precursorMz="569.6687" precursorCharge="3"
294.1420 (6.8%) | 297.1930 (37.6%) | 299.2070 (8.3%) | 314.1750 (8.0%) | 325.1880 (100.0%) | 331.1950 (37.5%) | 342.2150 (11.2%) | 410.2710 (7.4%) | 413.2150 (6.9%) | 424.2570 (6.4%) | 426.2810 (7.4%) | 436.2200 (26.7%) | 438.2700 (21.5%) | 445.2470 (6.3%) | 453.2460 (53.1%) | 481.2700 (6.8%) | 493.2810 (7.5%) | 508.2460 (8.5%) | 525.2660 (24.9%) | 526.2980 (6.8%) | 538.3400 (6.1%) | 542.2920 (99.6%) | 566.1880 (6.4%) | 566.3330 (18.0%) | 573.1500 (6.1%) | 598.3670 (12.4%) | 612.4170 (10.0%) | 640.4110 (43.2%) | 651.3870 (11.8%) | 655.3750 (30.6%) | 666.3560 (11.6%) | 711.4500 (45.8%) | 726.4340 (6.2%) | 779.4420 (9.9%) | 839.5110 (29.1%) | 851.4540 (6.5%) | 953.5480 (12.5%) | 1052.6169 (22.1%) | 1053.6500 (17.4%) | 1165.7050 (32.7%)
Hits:
  LGRVTIAQGGVLPNIQA [secure, 99%]
Theoretical neutral mass: 1705.9839 Da
Precursor mass error: +0.2 ppm
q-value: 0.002
Measured neutral mass: 1705.984 Da
Order taken from the database: L1-V4, T5-I6, P13-N14, I15-A17
Explained peaks:
  325.19 int. LPN
  331.20 y3
  424.26 int. VLPN
  426.28 b4
  438.27 int. LPNI
  453.25 int. PNIQ
  525.27 y5-17
  542.29 y5
  612.42 a6
  640.41 b6
  655.38 y6
  711.45 b7
  839.51 b8
  851.45 y9-17
  953.55 b10
  1052.62 b11
  1165.71 b12

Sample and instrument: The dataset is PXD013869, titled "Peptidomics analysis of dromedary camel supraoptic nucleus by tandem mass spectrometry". Sample source (organism): Camelus dromedarius. Experimental condition: run type: fraction series; material: supraoptic nucleus; setting: winter; extract: aqueous 2,5-dihydroxybenzoic acid extract, C18 HPLC fraction. Digestion protocol: none (no protease). Spectrometer: impact HD.